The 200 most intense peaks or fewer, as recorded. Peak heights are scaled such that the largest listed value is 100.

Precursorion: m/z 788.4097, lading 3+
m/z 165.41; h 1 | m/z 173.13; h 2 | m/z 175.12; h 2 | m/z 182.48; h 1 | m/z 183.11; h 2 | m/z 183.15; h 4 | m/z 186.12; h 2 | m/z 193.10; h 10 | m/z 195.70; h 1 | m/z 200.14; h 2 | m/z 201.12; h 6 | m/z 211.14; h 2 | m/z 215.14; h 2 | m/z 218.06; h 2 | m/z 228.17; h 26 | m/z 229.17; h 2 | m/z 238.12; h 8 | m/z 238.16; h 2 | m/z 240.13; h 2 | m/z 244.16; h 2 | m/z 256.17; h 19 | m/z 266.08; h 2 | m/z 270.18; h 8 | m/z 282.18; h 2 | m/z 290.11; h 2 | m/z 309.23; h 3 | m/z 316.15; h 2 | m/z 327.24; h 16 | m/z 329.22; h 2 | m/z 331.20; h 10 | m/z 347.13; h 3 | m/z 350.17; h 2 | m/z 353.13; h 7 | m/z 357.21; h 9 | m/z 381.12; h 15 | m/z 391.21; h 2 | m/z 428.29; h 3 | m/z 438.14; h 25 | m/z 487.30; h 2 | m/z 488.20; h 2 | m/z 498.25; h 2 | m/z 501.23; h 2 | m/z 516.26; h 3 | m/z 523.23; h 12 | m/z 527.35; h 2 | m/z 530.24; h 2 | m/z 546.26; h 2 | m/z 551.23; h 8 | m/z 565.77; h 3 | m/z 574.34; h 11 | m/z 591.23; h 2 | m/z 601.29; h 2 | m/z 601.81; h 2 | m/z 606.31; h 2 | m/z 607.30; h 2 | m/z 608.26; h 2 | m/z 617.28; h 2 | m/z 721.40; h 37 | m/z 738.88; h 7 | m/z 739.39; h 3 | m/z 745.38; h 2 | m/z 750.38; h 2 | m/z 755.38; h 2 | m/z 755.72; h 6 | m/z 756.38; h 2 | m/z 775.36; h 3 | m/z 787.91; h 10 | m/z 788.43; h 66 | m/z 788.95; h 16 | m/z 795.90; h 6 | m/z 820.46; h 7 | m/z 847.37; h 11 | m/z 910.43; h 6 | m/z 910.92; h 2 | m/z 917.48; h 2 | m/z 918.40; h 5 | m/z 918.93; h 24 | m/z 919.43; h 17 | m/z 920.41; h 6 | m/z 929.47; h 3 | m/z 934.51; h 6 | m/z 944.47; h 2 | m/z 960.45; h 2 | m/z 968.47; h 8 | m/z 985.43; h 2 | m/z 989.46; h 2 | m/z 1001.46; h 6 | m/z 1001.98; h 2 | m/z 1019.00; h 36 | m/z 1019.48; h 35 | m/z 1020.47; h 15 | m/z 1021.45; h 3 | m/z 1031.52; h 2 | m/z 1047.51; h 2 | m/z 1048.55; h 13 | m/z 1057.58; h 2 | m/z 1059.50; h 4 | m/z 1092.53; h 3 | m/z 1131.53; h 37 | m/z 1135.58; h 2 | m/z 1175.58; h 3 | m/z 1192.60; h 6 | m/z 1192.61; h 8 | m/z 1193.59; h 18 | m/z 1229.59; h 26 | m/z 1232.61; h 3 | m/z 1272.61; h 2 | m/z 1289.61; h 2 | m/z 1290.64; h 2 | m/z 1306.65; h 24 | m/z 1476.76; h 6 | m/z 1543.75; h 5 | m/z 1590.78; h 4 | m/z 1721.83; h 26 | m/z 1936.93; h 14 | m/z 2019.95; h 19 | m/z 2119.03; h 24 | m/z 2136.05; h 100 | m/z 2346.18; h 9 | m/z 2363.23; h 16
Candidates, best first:
1. VKVTVDMNGLNGSNNVFSRPSK, probability 0.99
Intensity explained: 48%
Bond coverage: 18 of 21
Protein: Uncharacterized protein (NEMVEDRAFT_v1g238795, A7RJS9)
Organism: Nematostella vectensis
Interpreted peaks: [(2136.05, "y20"), (721.40, "y6"), (1019.00, "y19++"), (1721.83, "y16"), (228.17, "b2"), (1306.65, "y12"), (2119.03, "y20-NH3"), (918.93, "y17++"), (2019.95, "y19-NH3"), (327.24, "b3"), (2363.23, "precursor"), (1048.55, "y9"), (574.34, "y5"), (331.20, "y3"), (1192.61, "y11"), (968.47, "y18++"), (820.46, "y7"), (738.88, "y14++"), (910.43, "y17-NH3++"), (201.12, "internal VT"), (934.51, "y8"), (1476.76, "y14"), (795.90, "y15++"), (1543.75, "b15"), (1590.78, "y15"), (739.39, "y14++ M+1"), (516.26, "y9-NH3++"), (309.23, "b3-H2O"), (1175.58, "y11-NH3"), (428.29, "b4"), (1289.61, "y12-NH3"), (173.13, "internal VT-CO"), (229.17, "b2 M+1"), (1135.58, "y10"), (183.11, "internal VT-H2O"), (606.31, "b12-NH3++"), (487.30, "y4"), (1031.52, "y9-NH3"), (211.14, "b2-NH3"), (1057.58, "b10"), (316.15, "internal TVD"), (944.47, "b9"), (527.35, "b5"), (917.48, "y8-NH3")]

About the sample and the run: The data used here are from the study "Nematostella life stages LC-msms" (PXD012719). Species: Nematostella vectensis. Digestion: trypsin. Spectra were acquired on Q Exactive. Processing: isotope clusters collapsed and converted to charge 1; other peaks left as measured.